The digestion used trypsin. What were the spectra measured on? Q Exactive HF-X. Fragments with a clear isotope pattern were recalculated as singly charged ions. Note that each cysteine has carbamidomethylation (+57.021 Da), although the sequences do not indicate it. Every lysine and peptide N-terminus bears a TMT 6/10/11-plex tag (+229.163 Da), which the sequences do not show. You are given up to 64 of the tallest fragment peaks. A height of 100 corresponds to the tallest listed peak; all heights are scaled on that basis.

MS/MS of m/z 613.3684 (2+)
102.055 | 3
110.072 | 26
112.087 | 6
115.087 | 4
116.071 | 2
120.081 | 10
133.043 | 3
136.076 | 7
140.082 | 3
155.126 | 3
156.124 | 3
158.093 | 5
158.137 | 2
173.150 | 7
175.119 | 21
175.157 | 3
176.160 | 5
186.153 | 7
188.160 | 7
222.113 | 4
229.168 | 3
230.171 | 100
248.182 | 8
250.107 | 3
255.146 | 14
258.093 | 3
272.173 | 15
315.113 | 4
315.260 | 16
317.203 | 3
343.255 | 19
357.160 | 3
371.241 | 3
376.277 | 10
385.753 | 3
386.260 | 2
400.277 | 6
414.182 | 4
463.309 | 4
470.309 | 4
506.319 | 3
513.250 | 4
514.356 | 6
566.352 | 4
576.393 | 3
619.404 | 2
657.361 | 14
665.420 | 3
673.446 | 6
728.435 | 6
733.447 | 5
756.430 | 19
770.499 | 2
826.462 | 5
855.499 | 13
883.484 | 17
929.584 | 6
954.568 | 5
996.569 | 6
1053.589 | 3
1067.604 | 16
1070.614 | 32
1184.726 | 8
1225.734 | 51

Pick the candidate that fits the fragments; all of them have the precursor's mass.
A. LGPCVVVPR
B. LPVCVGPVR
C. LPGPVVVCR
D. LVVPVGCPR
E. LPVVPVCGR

The answer is LGPCVVVPR, option A.

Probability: 99%
Fragment annotation: Imm-R-NH3 = 112.087; Imm-C(cam) = 133.043; y1-NH3 = 158.093; y1 = 175.119; cleaved tag = 230.171; y2-NH3 = 255.146; y2 = 272.173; int(GPC) = 315.113; a1 = 315.260; b1 = 343.255; int(PCV) = 357.160; y3 = 371.241; b2 = 400.277; int(GPCV) = 414.182; y4 = 470.309; b4 = 657.361; a5 = 728.435; b5 = 756.430; y7 = 826.462; b6 = 855.499; y8 = 883.484; b7 = 954.568; precursor = 1225.734